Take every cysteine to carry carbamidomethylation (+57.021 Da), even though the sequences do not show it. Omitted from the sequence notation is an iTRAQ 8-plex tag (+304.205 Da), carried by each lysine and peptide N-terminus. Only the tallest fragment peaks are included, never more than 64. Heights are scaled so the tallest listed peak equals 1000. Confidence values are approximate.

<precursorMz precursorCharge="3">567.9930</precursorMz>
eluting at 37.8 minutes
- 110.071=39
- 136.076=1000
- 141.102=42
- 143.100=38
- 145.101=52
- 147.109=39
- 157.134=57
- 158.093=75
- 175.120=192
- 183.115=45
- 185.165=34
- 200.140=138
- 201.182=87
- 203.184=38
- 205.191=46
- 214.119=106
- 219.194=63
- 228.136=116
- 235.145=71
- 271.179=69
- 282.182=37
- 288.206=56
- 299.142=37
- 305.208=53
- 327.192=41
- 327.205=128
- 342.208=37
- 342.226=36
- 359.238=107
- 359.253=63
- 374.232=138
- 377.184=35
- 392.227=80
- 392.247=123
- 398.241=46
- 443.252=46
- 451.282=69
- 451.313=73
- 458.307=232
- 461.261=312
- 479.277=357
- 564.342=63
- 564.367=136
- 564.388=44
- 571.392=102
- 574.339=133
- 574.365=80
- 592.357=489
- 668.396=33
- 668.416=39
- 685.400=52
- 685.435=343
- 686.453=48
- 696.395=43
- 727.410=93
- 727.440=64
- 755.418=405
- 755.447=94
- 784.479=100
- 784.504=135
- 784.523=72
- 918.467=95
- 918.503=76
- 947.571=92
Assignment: SSLYYVNLVAIR
Chance of being right: 99%
Modifications: only the fixed ones
Formula: C72[13C]7H128N19[15N]O21
Calculated mass: 1700.9768 Da
Share of listed intensity explained: 71%
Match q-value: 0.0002
Measured neutral mass: 1700.957 Da
Marked peaks: y1 = 175.120 | y2 = 288.206 | y3 = 359.238 | y4 = 458.307 | y5 = 571.392 | y6 = 685.435 | y7 = 784.504 | y8 = 947.571 | b1 = 392.247 | b2 = 479.277 | b3 = 592.357 | b4 = 755.418 | b5 = 918.503 | y1-NH3 = 158.093 | y2-NH3 = 271.179 | y3-NH3 = 342.208 | y6-NH3 = 668.416 | b2-H2O = 461.261 | b3-H2O = 574.339 | a2 = 451.282 | a3 = 564.367 | internal-NL-CO = 200.140 | internal-VN = 214.119 | internal-NL = 228.136 | internal-VNL = 327.205 | internal-YVN = 377.184 | internal-NLVA = 398.241 | imm Y = 136.076

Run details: Taxonomy: Arachis hypogaea. Experimental condition: run type: fraction series; material: shell; extract: high-pH reversed-phase peptide fraction; itraq channels: mixed treatment conditions. Protease used: trypsin. Instrument: TripleTOF 5600.